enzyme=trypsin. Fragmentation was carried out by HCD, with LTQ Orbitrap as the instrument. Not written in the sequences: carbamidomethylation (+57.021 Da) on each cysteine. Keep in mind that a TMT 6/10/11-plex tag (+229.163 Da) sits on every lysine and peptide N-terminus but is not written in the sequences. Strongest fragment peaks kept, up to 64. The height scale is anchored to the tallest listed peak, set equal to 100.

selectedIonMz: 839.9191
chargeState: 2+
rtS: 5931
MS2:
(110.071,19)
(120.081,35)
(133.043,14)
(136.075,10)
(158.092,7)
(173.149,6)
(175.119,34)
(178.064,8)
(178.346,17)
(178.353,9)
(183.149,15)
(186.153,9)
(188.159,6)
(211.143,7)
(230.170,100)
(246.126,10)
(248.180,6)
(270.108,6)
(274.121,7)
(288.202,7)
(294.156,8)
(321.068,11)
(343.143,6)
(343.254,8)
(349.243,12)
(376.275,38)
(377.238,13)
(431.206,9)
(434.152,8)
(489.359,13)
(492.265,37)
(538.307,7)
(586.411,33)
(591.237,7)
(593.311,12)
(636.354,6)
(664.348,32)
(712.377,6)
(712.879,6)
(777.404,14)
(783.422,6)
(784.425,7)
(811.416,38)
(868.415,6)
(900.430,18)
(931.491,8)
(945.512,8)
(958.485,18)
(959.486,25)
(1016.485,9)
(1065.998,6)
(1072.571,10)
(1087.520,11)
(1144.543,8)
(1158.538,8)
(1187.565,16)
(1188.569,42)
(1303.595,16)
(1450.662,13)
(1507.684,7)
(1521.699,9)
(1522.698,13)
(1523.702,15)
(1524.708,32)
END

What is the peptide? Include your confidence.
FDTAFFLCCLR - 0.99

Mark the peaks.
120.081 → imm. F
133.043 → imm. C(cam)
158.092 → y1-NH3
175.119 → y1
230.170 → tag ion
288.202 → y2
349.243 → a1
377.238 → b1
431.206 → y3-NH3
434.152 → internal LCC
492.265 → b2
591.237 → y4-NH3
593.311 → b3
636.354 → a4
664.348 → b4
783.422 → a5
811.416 → b5
868.415 → y6
958.485 → b6
1187.565 → y9

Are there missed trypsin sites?
No missed sites.

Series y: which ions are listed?
y1, y2, y6 and y9.